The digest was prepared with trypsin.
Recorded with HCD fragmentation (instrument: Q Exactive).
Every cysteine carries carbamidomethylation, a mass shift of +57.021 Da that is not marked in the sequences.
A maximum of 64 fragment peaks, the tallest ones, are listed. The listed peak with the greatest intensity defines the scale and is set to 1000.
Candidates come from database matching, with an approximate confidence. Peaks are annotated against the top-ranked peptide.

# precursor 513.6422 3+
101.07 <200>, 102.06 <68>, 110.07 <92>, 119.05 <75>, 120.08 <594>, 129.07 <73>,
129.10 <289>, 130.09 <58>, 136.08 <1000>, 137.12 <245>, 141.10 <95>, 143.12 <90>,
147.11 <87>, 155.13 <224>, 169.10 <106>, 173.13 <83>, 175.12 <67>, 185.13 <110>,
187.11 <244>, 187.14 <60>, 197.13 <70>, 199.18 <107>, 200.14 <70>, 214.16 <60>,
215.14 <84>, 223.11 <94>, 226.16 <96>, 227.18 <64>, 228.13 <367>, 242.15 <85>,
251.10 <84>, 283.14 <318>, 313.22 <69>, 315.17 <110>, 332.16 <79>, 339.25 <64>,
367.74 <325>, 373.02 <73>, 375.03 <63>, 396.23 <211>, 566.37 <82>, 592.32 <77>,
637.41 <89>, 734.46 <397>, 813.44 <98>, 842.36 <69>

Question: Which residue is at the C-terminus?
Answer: The residue is lysine (K).

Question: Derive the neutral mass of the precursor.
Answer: Taking the proton mass 1.00728 off the m/z and then multiplying by 3 gives 1537.905 Da.

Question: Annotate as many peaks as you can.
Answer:
  101.07 immonium Q
  136.08 immonium Y
  137.12 y1-H2O
  155.13 y1
  223.11 a2
  226.16 y2
  251.10 b2
  283.14 int(PAN)
  315.17 int(SVQ)
  332.16 b3-H2O
  339.25 y3
  367.74 y7²⁺
  396.23 int(PANL)
  637.41 y6
  734.46 y7

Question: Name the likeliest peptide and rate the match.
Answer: YSVQLLTPANLLAK(+8) (confidence 0.99)

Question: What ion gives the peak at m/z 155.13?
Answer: m/z 155.13 represents y1, namely the last residue (K), charge 1+.

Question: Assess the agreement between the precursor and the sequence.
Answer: The expected m/z is 513.6393, making the error +5.7 ppm.

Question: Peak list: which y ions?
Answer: y1, y2, y3, y6 and y7.

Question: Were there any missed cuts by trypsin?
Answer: None.